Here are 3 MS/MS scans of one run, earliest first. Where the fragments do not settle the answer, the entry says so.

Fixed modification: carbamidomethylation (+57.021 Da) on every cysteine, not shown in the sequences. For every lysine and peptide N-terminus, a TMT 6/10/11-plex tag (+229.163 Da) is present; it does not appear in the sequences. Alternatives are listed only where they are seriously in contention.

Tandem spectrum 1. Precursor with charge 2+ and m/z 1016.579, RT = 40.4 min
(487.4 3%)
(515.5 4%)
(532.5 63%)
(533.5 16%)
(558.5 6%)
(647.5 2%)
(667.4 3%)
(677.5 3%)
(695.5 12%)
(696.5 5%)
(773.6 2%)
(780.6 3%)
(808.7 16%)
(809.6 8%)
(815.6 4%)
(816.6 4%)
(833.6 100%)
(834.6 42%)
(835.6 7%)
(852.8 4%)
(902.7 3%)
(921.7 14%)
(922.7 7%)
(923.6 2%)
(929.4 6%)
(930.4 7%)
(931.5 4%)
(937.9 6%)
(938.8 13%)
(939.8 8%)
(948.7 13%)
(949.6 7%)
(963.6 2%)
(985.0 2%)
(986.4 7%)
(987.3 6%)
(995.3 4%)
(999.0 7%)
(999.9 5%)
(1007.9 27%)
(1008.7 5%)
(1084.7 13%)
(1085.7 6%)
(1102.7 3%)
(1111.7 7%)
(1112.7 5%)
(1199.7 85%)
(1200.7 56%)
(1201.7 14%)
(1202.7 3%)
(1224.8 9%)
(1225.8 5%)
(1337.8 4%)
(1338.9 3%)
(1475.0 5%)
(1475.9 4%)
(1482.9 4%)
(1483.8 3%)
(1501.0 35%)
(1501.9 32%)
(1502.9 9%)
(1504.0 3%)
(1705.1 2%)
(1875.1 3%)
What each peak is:
833.6,y5
1199.7,b9
532.5,y2
1200.7,b9 M+1
834.6,y5 M+1
1501.0,b12
1501.9,b12 M+1
1007.9,precursor-18^2
533.5,y2 M+1
808.7,b6
921.7,b7
948.7,y6
1084.7,b8
695.5,b5
1224.8,y8
809.6,b6 M+1
922.7,b7 M+1
949.6,y6 M+1
1111.7,y7
1085.7,b8 M+1
558.5,b4
1112.7,y7 M+1
696.5,b5 M+1
1475.0,y10
1225.8,y8 M+1
815.6,y5-18
852.8,y13^2
1337.8,y9
1482.9,b12-18
515.5,y2-17
1475.9,y10 M+1
487.4,b3
1338.9,y9 M+1
667.4,a5
677.5,b5-18
780.6,a6
773.6,y11^2
647.5,y3
Best hit: VGTAHIIYN[+0.9840]SVDKR [secure]
Share of listed intensity explained: 82%
Observed mass: 2031.143 Da
Stretches of unproven order: G2-T3, S10-V11, K13-R14

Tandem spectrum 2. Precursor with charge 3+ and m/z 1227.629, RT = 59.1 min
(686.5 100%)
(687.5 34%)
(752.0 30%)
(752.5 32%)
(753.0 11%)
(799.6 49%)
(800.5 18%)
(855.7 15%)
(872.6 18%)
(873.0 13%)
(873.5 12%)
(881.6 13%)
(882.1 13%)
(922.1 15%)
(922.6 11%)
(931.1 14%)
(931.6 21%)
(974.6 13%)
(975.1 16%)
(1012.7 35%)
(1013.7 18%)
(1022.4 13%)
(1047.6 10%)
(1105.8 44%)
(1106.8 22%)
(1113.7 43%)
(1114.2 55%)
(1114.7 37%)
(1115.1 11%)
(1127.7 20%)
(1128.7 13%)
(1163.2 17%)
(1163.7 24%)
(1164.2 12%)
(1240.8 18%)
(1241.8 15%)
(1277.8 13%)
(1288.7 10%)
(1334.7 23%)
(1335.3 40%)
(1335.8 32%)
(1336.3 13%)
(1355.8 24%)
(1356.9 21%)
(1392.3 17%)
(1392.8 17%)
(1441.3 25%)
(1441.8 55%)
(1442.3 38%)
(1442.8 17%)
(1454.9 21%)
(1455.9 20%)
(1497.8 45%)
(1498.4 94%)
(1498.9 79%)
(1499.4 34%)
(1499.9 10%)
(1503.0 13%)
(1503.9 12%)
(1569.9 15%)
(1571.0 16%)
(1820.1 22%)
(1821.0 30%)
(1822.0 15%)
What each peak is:
686.5,y5
1498.4,b26^2
1114.2,b19^2
1441.8,b25^2
799.6,y6
1105.8,b8
1335.3,b23^2
1012.7,y8
687.5,y5 M+1
752.5,b12^2
1821.0,y15 M+1
1163.7,b20^2
1355.8,y11
1820.1,y15
1106.8,b8 M+1
1454.9,y12
931.6,b16^2
1356.9,y11 M+1
1455.9,y12 M+1
1127.7,y9
1013.7,y8 M+1
1240.8,y10
800.5,y6 M+1
1392.3,b24^2
975.1,b17^2
1571.0,y13 M+1
855.7,b6
1241.8,y10 M+1
1569.9,y13
873.0,b15-18^2
1277.8,b22^2
881.6,y7-17
882.1,b15^2
1128.7,y9 M+1
922.6,b16-18^2
1047.6,b18-18^2
1288.7,y23^2
Best hit: RLSAVVSYPN[+0.9840]ADSATVSYDVDLDNVLPEWVR [favoured]; or RLSAVVSYPNADSATVSYDVDLDNVLPEWVR selected as M+1 [outside chance]
Observed mass: 3679.865 Da

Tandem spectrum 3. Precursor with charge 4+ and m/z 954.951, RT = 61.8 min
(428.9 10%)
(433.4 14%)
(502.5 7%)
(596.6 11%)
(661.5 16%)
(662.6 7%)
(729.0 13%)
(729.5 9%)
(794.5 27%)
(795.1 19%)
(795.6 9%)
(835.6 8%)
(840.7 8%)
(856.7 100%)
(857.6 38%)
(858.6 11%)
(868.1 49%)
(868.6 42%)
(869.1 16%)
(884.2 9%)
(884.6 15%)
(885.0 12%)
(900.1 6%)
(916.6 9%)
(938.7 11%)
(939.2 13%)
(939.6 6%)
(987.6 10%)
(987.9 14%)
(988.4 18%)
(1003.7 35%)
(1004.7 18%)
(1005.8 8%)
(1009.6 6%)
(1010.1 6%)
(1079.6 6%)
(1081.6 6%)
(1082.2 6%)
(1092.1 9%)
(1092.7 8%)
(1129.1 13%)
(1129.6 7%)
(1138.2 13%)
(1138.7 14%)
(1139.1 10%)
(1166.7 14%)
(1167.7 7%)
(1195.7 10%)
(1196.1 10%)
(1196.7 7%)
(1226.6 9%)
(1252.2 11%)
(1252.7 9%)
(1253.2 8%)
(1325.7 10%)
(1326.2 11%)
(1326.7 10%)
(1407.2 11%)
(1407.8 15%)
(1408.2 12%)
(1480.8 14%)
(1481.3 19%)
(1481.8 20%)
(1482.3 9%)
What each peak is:
856.7,y5
868.1,b13^2
857.6,y5 M+1
1003.7,y6
794.5,b12^2
1004.7,y6 M+1
1166.7,y7
1480.8,b24^2
433.4,y2
729.0,b11^2
1138.2,b19^2
1407.2,b23^2
596.6,y3
1252.2,b21^2
1195.7,b20^2
428.9,y5^2
1325.7,b22^2
916.6,b14^2
1167.7,y7 M+1
502.5,y6^2
1009.6,b16^2
900.1,y13^2
1081.6,b18^2
Best hit: DEDAENLGHFVMFPAN[+0.9840]GSIDLM[+15.9949]YFPYYGK selected as M+1 [favoured]; or DEDAEN[+0.9840]LGHFVMFPAN[+0.9840]GSIDLM[+15.9949]YFPYYGK [outside chance]; or DEDAEN[+0.9840]LGHFVMFPANGSIDLM[+15.9949]YFPYYGK selected as M+1 [outside chance]
Observed mass: 3815.775 Da (M+1 peak)

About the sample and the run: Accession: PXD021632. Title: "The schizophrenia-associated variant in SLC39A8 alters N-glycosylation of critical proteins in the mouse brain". Conditions of this sample: organism: Mus musculus; material: cerebral cortex; time: adult; extract: N-glycopeptides (HILIC and multi-lectin enrichment, PNGase F deglycosylated); fraction: 11. Digestion of the proteins employed trypsin. Peptides were fragmented with CID and the spectra were recorded on Orbitrap Fusion Lumos. Expect fragment mass errors of up to 0.5 m/z.